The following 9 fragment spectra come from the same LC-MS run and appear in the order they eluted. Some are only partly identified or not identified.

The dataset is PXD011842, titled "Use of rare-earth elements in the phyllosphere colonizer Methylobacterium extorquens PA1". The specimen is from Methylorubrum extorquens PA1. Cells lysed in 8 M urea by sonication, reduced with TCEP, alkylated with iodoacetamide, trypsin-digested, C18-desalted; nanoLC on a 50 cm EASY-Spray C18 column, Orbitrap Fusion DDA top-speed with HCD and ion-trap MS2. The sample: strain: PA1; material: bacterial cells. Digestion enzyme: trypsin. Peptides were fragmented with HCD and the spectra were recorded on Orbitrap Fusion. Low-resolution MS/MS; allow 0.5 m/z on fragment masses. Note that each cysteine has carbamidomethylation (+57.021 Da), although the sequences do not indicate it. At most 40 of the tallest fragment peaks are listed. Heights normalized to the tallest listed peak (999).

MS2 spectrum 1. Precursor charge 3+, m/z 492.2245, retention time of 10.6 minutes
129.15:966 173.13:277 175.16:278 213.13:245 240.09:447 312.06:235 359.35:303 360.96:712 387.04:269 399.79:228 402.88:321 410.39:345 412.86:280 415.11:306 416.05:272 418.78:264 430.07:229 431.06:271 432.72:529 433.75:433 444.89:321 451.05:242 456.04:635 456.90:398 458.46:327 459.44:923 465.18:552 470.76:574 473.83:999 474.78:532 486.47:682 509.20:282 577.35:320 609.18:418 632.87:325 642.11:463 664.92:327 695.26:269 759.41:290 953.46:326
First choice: KESIEEM[Oxidation]NHADR
How sure: very strong
Lower-ranked matches: n/a
PTMs: oxidation on M7 | Precursor mass error: -0.1 ppm | From protein: Bacterioferritin (bfr, A0A1S1P7U4) | Neutral mass: 1473.652 Da
Peak assignments: 360.96 -> y3, 486.47 -> p-H2O+++, 609.18 -> y10++, 458.46 -> b4, 444.89 -> y7++, 759.41 -> y6, 509.20 -> y8++, 175.16 -> y1, 173.13 -> b3++

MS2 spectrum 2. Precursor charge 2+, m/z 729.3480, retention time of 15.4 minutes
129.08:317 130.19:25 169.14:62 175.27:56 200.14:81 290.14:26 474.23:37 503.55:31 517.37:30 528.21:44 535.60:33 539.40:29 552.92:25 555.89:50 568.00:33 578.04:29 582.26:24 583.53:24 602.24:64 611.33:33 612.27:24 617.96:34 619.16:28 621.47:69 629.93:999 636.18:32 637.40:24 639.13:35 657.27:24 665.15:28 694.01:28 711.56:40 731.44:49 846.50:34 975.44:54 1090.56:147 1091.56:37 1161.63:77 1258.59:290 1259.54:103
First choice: AKPADEDEQAIDR
How sure: very strong
Lower-ranked matches: n/a
PTMs: none | Precursor mass error: +1.4 ppm | From protein: Uncharacterized protein (KEC54_23535, A0A1P8QP89) | Neutral mass: 1456.681 Da
Peak assignments: 629.93 -> y11++, 1258.59 -> y11, 1090.56 -> y9, 1259.54 -> y11 iso1, 200.14 -> b2, 1161.63 -> y10, 602.24 -> y5, 175.27 -> y1, 975.44 -> y8, 731.44 -> y6, 1091.56 -> y9 iso1, 474.23 -> y4, 846.50 -> y7, 694.01 -> y12++, 290.14 -> y2

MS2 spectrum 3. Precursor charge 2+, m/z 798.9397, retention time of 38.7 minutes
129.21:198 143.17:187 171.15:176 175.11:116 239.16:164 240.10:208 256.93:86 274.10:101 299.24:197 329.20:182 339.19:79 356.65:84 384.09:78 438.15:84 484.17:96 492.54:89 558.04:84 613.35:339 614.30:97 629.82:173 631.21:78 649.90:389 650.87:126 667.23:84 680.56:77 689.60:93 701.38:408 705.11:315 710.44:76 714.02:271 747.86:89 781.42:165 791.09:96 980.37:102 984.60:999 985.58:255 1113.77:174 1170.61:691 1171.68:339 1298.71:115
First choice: GIQKGEPASEAAALVR
How sure: very strong
Lower-ranked matches: n/a
PTMs: none | Precursor mass error: +1.1 ppm | From protein: Glycosyl transferase family 1 (BK022_06615, A0A1S1P7L8) | Neutral mass: 1595.865 Da
Peak assignments: 984.60 -> y10, 1170.61 -> y12, 649.90 -> y13++, 1171.68 -> y12 iso1, 613.35 -> b6, 705.11 -> y14-H2O++, 714.02 -> y14++, 985.58 -> y10 iso1, 299.24 -> b3, 143.17 -> a2, 171.15 -> b2, 1113.77 -> y11, 781.42 -> b8, 175.11 -> y1, 1298.71 -> y13, 274.10 -> y2, 614.30 -> b6 iso1, 484.17 -> b5, 710.44 -> b7

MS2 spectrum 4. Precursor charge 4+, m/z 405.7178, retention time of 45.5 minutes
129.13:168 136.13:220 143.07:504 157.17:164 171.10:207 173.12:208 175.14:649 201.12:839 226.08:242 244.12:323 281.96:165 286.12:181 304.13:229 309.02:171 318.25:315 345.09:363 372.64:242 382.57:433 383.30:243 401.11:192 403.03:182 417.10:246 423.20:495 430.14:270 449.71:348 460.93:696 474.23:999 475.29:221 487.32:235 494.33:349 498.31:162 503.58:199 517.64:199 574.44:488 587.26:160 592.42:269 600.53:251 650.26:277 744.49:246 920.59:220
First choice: ERHPDEVGLLGLER
How sure: very strong
Lower-ranked matches: n/a
PTMs: none | Precursor mass error: -0.4 ppm | Neutral mass: 1618.842 Da
Peak assignments: 474.23 -> y4, 460.93 -> b8++, 175.14 -> y1, 423.20 -> b3, 382.57 -> b6++, 318.25 -> b5++, 417.10 -> y3, 304.13 -> y2, 475.29 -> y4 iso1, 517.64 -> b9++, 286.12 -> b2, 157.17 -> y1-H2O, 587.26 -> y5

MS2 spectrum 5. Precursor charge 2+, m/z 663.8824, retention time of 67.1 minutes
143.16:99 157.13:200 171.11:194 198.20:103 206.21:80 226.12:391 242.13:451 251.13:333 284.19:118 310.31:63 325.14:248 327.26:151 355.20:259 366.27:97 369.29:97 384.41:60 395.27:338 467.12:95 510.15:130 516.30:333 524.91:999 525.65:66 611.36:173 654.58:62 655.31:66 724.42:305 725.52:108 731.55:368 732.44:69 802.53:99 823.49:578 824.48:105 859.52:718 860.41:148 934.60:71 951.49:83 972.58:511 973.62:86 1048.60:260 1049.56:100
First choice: AVAILGAPCLVSR
How sure: very strong
Lower-ranked matches: n/a
PTMs: only the fixed ones | Precursor mass error: +1.0 ppm | From protein: aminomethyltransferase (gcvT, A0A2N9AXB7) | Neutral mass: 1325.750 Da
Peak assignments: 859.52 -> y8, 972.58 -> y9, 242.13 -> b3, 731.55 -> y6, 355.20 -> b4, 157.13 -> y1-H2O, 171.11 -> b2, 327.26 -> a4, 860.41 -> y8 iso1, 802.53 -> y7, 143.16 -> a2, 366.27 -> y6++, 973.62 -> y9 iso1, 732.44 -> y6 iso1

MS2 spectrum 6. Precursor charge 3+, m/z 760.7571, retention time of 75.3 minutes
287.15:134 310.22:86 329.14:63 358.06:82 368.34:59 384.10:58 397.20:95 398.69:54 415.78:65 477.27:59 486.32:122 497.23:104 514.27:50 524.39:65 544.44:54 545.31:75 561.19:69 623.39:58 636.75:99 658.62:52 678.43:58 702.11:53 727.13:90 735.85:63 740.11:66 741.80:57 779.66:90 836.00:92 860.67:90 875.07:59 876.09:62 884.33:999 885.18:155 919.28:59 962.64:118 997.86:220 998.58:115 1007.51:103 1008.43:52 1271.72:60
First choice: TGQAGVPLVSVNADKLDVEVLR
How sure: weak
Lower-ranked matches: n/a
Neutral mass: 2279.249 Da
Peak assignments: 884.33 -> y16++, 997.86 -> y19++, 287.15 -> b3, 486.32 -> y8++ or a6, 497.23 -> b6-NH3, 636.75 -> y11++, 397.20 -> b5-H2O, 727.13 -> y21+++, 358.06 -> b4, 1271.72 -> y11, 514.27 -> b6

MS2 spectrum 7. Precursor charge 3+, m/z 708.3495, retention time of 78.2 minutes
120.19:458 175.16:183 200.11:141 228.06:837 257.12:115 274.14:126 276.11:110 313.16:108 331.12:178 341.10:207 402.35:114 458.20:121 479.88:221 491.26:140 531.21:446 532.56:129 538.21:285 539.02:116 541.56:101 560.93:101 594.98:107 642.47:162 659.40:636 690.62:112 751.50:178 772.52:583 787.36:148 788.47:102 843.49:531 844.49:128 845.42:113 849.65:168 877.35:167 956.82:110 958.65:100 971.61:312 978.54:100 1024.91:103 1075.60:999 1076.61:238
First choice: MAQSFGPSAFQQALQEQVR
How sure: very strong
Lower-ranked matches: n/a
PTMs: none | Precursor mass error: +0.0 ppm | From protein: Putative regulator for granule-associated proteins (phaR, Q9APJ1) | Neutral mass: 2122.027 Da
Peak assignments: 659.40 -> y5, 772.52 -> y6, 843.49 -> y7, 120.19 -> Imm-F, 531.21 -> y4, 971.61 -> y8, 175.16 -> y1, 331.12 -> b3, 751.50 -> y13++, 877.35 -> b9, 844.49 -> y7 iso1, 274.14 -> y2, 402.35 -> y3, 313.16 -> b3-H2O, 541.56 -> y9-H2O++

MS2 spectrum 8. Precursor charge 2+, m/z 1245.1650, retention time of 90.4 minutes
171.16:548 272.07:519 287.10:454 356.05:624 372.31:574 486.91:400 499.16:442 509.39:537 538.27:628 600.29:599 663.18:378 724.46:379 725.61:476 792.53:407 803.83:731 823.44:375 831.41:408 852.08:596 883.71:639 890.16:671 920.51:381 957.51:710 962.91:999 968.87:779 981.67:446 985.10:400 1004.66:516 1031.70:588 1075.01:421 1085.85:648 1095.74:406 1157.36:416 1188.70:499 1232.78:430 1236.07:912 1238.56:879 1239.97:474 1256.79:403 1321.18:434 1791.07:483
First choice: GKDVTVVGGGNTAVEEALYLANLAK
How sure: weak
Lower-ranked matches: n/a
Neutral mass: 2488.315 Da
Peak assignments: 1236.07 -> p-H2O++, 1085.85 -> b12, 600.29 -> b6, 1791.07 -> y18, 792.53 -> y7

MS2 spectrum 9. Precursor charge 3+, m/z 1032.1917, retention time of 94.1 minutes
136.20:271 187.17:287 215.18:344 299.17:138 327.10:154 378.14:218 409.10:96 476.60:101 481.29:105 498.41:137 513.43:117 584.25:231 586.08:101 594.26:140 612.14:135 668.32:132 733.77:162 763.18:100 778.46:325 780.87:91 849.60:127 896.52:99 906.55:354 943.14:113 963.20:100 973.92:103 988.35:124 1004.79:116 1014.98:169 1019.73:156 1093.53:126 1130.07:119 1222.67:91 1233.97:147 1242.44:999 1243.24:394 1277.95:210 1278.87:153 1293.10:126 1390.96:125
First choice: TLYYAPGACSLASHIVLEEIGAPYETIR
How sure: strong
Lower-ranked matches: n/a
PTMs: only the fixed ones | Precursor mass error: +1.7 ppm | Neutral mass: 3093.553 Da
Peak assignments: 1242.44 -> y23++, 906.55 -> y8, 215.18 -> b2, 778.46 -> y6, 187.17 -> a2, 136.20 -> Imm-Y, 378.14 -> b3, 1277.95 -> y24++ or y11, 1019.73 -> y9, 594.26 -> b5-H2O, 612.14 -> b5, 849.60 -> y7, 1390.96 -> y12, 1130.07 -> y20++, 513.43 -> a4, 973.92 -> b18++